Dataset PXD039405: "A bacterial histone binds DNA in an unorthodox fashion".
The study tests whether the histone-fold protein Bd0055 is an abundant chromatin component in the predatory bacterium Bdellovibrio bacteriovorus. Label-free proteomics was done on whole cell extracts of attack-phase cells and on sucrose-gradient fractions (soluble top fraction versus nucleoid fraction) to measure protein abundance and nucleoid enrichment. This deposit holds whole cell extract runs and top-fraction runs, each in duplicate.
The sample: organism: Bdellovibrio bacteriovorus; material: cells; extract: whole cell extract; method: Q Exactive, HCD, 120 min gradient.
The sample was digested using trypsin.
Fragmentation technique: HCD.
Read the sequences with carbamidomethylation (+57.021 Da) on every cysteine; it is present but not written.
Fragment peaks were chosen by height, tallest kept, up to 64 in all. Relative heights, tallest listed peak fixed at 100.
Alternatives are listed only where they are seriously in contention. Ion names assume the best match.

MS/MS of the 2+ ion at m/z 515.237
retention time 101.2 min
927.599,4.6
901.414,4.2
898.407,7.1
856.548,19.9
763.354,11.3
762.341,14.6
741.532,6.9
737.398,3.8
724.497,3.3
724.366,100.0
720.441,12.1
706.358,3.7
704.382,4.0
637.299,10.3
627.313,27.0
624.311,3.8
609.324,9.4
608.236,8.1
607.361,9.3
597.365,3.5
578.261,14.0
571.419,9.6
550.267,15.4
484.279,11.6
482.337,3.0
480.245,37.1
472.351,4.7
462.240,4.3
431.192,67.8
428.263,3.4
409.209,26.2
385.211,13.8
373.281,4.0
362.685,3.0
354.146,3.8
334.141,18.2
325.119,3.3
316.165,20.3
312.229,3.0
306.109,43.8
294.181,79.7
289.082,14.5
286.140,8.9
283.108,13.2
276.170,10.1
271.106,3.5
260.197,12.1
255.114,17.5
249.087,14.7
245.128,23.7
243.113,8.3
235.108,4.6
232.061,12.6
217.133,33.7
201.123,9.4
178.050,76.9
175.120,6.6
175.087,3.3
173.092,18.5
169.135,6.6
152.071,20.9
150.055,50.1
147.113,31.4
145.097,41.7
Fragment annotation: 147.113: y1; 294.181: y2; 409.209: y3; 480.245: y4; 627.313: y5; 724.366: y6; 362.685: y6^2+; 306.109: b3; 276.170: y2-H2O; 706.358: y6-H2O; 316.165: internal PFA; 334.141: internal FAD; 431.192: internal PFAD; 578.261: internal PFADF
Best hit: MSSPFADFK
Match confidence: 99%
Chemical formula: C47H68N10O14S
Theoretical neutral mass: 1028.4637 Da
Matched intensity: 44%
Bonds covered: 6 of 8
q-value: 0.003
Species: Bdellovibrio bacteriovorus
Cleavage: one end was not made by the enzyme